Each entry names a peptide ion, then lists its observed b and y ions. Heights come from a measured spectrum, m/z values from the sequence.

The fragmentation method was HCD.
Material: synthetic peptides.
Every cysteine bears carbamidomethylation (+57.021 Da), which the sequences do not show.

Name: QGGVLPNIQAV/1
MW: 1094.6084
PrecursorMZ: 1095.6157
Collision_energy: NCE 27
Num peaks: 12
317.182 5 y3
342.177 7 b4
430.266 4 y4
455.261 8 b5
552.314 2 b6
641.362 100 y6
666.357 7 b7
754.446 18 y7
779.441 14 b8
907.500 7 b9
910.536 2 y9
978.537 5 b10

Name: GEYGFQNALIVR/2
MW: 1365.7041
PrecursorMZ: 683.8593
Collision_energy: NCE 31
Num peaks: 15
175.119 88 y1
187.071 25 b2
274.187 38 y2
350.135 12 b3
387.271 38 y3
407.156 12 b4
500.355 38 y4
571.393 38 y5
590.827 25 y10(2+)
685.436 100 y6
813.494 100 y7
960.562 50 y8
1017.584 100 y9
1180.647 25 y10
1192.600 25 b11

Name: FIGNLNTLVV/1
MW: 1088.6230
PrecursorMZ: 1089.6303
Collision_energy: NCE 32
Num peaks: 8
261.160 44 b2
318.181 20 b3
432.224 100 b4
545.308 97 b5
659.351 23 b6
760.399 47 b7
873.483 36 b8
972.551 14 b9

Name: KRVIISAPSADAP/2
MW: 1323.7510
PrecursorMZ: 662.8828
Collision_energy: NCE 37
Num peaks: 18
116.071 100 y1
187.108 27 y2
285.203 4 b2
384.758 4 b7(2+)
433.285 5 b8(2+)
476.801 6 b9(2+)
497.356 7 b4
512.319 5 b10(2+)
557.257 4 y6
569.833 21 b11(2+)
605.351 5 b12(2+)
610.440 16 b5
697.472 11 b6
768.509 67 b7
952.594 6 b9
1023.631 7 b10
1138.658 70 b11
1209.695 15 b12

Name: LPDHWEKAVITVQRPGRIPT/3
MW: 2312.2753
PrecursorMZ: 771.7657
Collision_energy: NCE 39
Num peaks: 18
120.066 11 y1
211.144 16 b2
217.118 63 y2
326.171 7 b3
463.230 19 b4
486.303 5 y4
489.246 5 b8(2+)
562.830 7 y10(2+)
619.372 11 y11(2+)
640.378 44 y6
668.907 21 y12(2+)
704.425 43 y13(2+)
768.473 49 y14(2+)
832.994 100 y15(2+)
926.034 85 y16(2+)
994.563 19 y17(2+)
1052.077 9 y18(2+)
1124.653 8 y10

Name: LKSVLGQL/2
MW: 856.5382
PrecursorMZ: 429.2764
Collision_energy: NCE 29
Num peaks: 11
132.102 90 y1
242.186 54 b2
260.160 25 y2
317.182 46 y3
372.734 67 y7(2+)
428.287 40 b4
541.371 65 b5
598.392 42 b6
616.366 71 y6
726.451 100 b7
744.461 46 y7

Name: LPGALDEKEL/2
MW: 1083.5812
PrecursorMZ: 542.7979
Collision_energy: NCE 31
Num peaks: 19
132.102 9 y1
211.144 8 b2
261.145 3 y2
268.166 3 b3
339.203 8 b4
389.239 4 y3
452.287 2 b5
477.251 13 b9(2+)
486.256 100 y9(2+)
518.282 8 y4
567.314 5 b6
633.309 6 y5
696.356 3 b7
746.393 6 y6
817.430 3 y7
824.451 6 b8
874.452 17 y8
953.494 2 b9
971.504 10 y9

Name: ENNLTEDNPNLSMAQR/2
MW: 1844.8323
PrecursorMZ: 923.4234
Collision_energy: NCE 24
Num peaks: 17
244.093 9 b2
303.178 7 y2
358.136 32 b3
374.215 30 y3
471.220 17 b4
505.255 15 y4
572.267 12 b5
592.287 40 y5
705.371 11 y6
819.414 7 y7
916.467 100 y8
1030.510 39 y9
1145.537 42 y10
1254.560 9 b11
1274.579 46 y11
1375.627 68 y12
1488.711 10 y13

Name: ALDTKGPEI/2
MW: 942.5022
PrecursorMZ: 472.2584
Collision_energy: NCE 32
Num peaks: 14
132.102 23 y1
185.128 35 b2
261.145 2 y2
300.155 6 b3
358.197 16 y3
401.203 3 b4
415.219 26 y4
436.740 2 y8(2+)
543.314 25 y5
586.320 2 b6
644.361 34 y6
759.388 100 y7
812.415 5 b8
872.472 5 y8

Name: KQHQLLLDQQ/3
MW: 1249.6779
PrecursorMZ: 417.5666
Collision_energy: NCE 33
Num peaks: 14
147.076 97 y1
257.161 5 b2
261.643 12 b4(2+)
318.185 49 b5(2+)
374.727 100 b6(2+)
394.220 13 b3
431.269 35 b7(2+)
488.782 44 b8(2+)
522.278 16 b4
552.812 2 b9(2+)
635.362 32 b5
748.446 27 b6
861.531 6 b7
976.557 6 b8

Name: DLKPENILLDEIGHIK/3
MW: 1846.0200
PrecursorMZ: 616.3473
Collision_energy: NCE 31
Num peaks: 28
147.113 5 y1
229.118 8 b2
260.197 5 y2
349.179 7 b6(2+)
357.213 3 b3
397.256 7 y3
405.721 8 b7(2+)
406.219 6 y7(2+)
454.277 21 y4
462.263 4 b8(2+)
462.761 10 y8(2+)
519.303 4 y9(2+)
567.361 18 y5
583.309 5 b5
696.404 24 y6
697.352 62 b6
745.914 16 y13(2+)
794.422 6 b14(2+)
809.962 8 y14(2+)
810.436 83 b7
811.431 100 y7
923.520 23 b8
924.515 96 y8
1036.604 2 b9
1037.599 24 y9
1151.631 2 b10
1264.726 2 y11
1280.673 2 b11

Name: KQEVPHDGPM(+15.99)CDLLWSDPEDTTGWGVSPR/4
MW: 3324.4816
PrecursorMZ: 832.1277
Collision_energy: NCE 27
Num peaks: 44
175.119 6 y1
257.161 3 b2
272.172 26 y2
351.190 7 y6(2+)
359.204 68 y3
386.203 3 b3
430.225 3 y8(2+)
458.272 16 y4
485.272 19 b4
515.294 82 y5
582.325 2 b5
608.280 3 b15(3+)
637.291 2 b16(3+)
648.279 2 b11(2+)
651.310 59 y12(2+)
701.373 34 y6
705.792 13 b12(2+)
708.823 3 y13(2+)
719.383 4 b6
758.394 82 y7
762.334 36 b13(2+)
818.877 100 b14(2+)
834.410 8 b7
845.379 5 y15(2+)
859.442 36 y8
891.432 4 b8
911.916 37 b15(2+)
955.432 15 b16(2+)
960.490 18 y9
989.769 2 b26(3+)
1012.946 67 b17(2+)
1075.517 18 y10
1125.993 8 b19(2+)
1183.507 6 b20(2+)
1204.559 8 y11
1234.031 3 b21(2+)
1284.554 5 b22(2+)
1295.551 2 b11
1301.612 26 y12
1304.060 3 y23(2+)
1313.065 12 b23(2+)
1416.639 4 y13
1434.616 4 b25(2+)
1503.671 3 y14

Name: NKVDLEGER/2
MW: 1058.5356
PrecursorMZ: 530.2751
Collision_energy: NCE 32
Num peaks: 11
175.119 7 y1
243.145 19 b2
342.214 16 b3
361.183 11 y3
457.241 2 b4
473.254 14 y8(2+)
490.226 7 y4
603.310 27 y5
718.337 81 y6
817.405 100 y7
945.500 2 y8

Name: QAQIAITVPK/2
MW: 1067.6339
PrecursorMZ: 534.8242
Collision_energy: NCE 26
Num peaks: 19
147.113 3 y1
200.103 19 b2
244.166 85 y2
314.705 1 y6(2+)
328.162 15 b3
343.234 13 y3
371.247 2 y7(2+)
435.276 5 y8(2+)
441.246 4 b4
444.282 31 y4
512.283 3 b5
557.366 38 y5
625.367 2 b6
628.403 100 y6
726.414 1 b7
741.487 44 y7
825.483 2 b8
869.545 35 y8
940.583 8 y9